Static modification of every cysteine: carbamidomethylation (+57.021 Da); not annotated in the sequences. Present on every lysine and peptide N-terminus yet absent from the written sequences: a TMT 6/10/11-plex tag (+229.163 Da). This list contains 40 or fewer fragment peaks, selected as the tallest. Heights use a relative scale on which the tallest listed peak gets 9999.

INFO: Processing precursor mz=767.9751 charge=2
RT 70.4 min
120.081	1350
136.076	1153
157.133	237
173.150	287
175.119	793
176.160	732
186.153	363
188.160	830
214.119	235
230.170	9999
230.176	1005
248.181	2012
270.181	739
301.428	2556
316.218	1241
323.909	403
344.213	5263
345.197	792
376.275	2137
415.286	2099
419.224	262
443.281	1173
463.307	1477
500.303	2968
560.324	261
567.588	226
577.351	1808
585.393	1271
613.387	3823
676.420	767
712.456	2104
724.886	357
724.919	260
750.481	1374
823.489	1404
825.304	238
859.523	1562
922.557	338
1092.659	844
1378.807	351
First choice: NVGLVFVNSK
How sure: 99%
Mods: only the fixed ones
Chemical formula: C65[13C]8H121N15[15N]2O18
Error: +4.7 ppm
Intensity explained: 75%
Bonds covered: 9 of 9
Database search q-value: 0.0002
Residues the ladder does not order: none
Fragment ions: intact tag at 230.170, b(1) at 344.213, b(4) at 613.387, b(3) at 500.303, y(1) at 376.275, b(5) at 712.456, a(2) at 415.286, y(3) at 577.351, b(6) at 859.523, y(2) at 463.307, y(5) at 823.489, F immonium at 120.081, a(4) at 585.393, a(1) at 316.218, b(2) at 443.281, y(8) at 1092.659, y(4) at 676.420, int. VGL at 270.181, y(6) at 922.557, y(3)-NH3 at 560.324, int. VN at 214.119

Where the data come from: Origin (species): Mus musculus. Insoluble proteome of hippocampus from 12-month-old wild-type and N40K transgenic mice (splicing-related Alzheimer's disease model) was profiled to find protein changes in insoluble fractions. Samples were TMT-multiplexed and fractionated by basic pH reverse-phase chromatography before LC-MS/MS. The sample: run type: fraction series; material: hippocampus; time: 12 months of age; extract: RIPA-insoluble fraction (8 M urea, 2% SDS); tmt mix: wild type and N40K transgenic; fraction: 33. Cleaved with trypsin. Acquisition: HCD on Q Exactive HF.